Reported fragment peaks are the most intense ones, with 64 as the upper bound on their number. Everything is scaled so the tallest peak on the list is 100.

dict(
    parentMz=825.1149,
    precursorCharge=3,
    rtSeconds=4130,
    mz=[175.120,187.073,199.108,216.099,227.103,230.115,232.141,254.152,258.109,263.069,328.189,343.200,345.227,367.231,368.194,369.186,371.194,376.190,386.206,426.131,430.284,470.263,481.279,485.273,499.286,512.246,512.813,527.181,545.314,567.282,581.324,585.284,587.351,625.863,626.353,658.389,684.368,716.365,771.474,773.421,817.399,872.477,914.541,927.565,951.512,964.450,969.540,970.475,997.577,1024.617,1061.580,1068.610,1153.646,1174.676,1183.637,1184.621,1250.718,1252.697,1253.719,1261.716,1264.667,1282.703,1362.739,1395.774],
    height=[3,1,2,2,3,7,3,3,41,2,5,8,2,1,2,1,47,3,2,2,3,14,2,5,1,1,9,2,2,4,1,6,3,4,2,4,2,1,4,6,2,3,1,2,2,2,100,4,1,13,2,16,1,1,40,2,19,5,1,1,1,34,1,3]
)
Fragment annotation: [(175.120, "y1"), (368.194, "b4-H2O"), (386.206, "b4"), (430.284, "y4"), (481.279, "b5-H2O"), (499.286, "b5"), (512.813, "y9²⁺"), (545.314, "y5"), (581.324, "b6-NH3"), (625.863, "y11²⁺"), (658.389, "y6"), (771.474, "y7"), (927.565, "y8"), (1024.617, "y9"), (1153.646, "y10"), (1250.718, "y11")]
Sequence: GINTLVTYDM[Oxidation]VPEPK[Formyl]IIDAALR, fairly confident
Calculated mass: 2472.2934 Da | Precursor mass error: +11.9 ppm | Source protein: Cytochrome c oxidase subunit 5A, mitochondrial (COX5A, P20674) | Residues: 73-94 | Protein's organism: Homo sapiens

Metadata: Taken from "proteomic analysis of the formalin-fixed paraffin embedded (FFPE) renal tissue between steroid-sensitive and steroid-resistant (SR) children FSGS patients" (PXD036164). The sample was obtained from Homo sapiens. Sample details: material: kidney biopsy, formalin-fixed paraffin-embedded; clinical group: focal segmental glomerulosclerosis (children). The protein sample was treated with trypsin for digestion. Data were collected with HCD fragmentation on Q Exactive HF.